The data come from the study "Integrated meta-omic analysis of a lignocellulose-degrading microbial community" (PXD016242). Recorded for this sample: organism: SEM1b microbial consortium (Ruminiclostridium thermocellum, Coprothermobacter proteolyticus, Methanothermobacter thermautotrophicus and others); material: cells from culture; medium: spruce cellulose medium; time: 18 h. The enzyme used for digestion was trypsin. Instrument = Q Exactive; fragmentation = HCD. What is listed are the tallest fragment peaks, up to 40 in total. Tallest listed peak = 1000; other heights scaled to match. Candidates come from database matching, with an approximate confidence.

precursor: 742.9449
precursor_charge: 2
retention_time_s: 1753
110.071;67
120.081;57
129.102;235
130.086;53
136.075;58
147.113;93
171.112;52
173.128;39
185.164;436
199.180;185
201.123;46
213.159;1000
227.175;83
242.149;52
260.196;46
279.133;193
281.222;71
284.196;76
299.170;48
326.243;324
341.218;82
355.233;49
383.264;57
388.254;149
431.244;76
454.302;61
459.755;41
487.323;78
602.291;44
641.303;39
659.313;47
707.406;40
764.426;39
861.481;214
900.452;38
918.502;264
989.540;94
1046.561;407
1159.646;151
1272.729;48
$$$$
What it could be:
- IVIIGAGPGGYVGAIK (near certain, 99%)
Mods: none; Molecular formula: C70H117N17O18; Calculated mass: 1483.8762 Da; Mass error: -0.7 ppm; Matched intensity: 87%; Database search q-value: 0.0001; Organism: Tepidanaerobacter acetatoxydans; Precursor neutral mass: 1483.875 Da; Residues the ladder does not order: I1-V2, G10-Y11, G13-A14
Annotation: 147.113 y(1) +K; 260.196 y(2) +I; 388.254 y(4) +GA; 487.323 y(5) +V; 707.406 y(7) +GY; 764.426 y(8) +G; 861.481 y(9) +P; 431.244 y(9)^2; 918.502 y(10) +G; 459.755 y(10)^2; 989.540 y(11) +A; 1046.561 y(12) +G; 1159.646 y(13) +I; 1272.729 y(14) +I; 213.159 b(2) +IV; 326.243 b(3) +I; 129.102 y(1)-H2O; 130.086 y(1)-NH3; 185.164 a(2); 171.112 internal IG; 199.180 internal II-CO; 227.175 internal II; 242.149 internal IGA; 284.196 internal IIG; 299.170 internal IGAG; 341.218 internal VGAI; 355.233 internal IIGA; 383.264 internal VIIG; 136.075 immonium Y